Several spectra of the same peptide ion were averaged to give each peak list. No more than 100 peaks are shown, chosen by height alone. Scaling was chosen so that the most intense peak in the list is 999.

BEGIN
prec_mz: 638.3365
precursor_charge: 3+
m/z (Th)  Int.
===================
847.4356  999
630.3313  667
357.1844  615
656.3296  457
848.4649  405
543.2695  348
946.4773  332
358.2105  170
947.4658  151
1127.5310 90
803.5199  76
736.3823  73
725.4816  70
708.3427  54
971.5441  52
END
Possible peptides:
1. NELWILPTVGC(+57.02)VN(+0.98)GIAR [90%]
Elemental formula: C85H137N23O25S; Theoretical neutral mass: 1911.9877 Da; Matched intensity: 75%; Cleavages seen: 5 of 16; Protein's organism: Escherichia coli
Peak identities:
847.4356,y8
357.1844,b3
656.3296,b5
848.4649,b7-H2O
543.2695,b4
946.4773,y9
947.4658,y9 iso1
1127.5310,y11-NH3

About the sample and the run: The sample was sourced from Escherichia coli. The data were collected using HCD fragmentation.